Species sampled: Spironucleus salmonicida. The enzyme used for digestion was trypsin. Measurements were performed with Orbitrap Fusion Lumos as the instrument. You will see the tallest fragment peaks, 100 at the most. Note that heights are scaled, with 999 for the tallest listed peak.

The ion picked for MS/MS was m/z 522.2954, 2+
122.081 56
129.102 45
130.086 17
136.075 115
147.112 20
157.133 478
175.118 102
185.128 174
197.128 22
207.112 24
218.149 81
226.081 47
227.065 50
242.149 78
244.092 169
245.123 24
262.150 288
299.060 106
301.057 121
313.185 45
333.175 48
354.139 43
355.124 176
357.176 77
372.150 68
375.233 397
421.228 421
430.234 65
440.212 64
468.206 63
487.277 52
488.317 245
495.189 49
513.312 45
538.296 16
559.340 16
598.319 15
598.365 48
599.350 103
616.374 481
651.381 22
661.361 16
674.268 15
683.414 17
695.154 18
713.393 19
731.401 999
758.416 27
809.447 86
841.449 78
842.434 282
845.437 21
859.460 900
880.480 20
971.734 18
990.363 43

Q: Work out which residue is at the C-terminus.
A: It is arginine (R).

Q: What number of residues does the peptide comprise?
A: 9 residues long.

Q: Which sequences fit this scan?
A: ALQDQIISR
Estimated confidence: 0.99

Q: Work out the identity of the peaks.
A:
- y6, 731.401
- y7, 859.460
- y5, 616.374
- a2, 157.133
- y7-H2O++, 421.228
- y3, 375.233
- y2, 262.150
- y7-NH3, 842.434
- y4, 488.317
- b2, 185.128
- int. QD, 244.092
- y5-NH3, 599.350
- y1, 175.118
- y7-H2O, 841.449
- int. LQ, 242.149
- int. LQD, 357.176
- int. QDQ, 372.150
- y7++, 430.234
- y5-H2O, 598.365
- b3, 313.185
- y2-NH3, 245.123
- y6-H2O, 713.393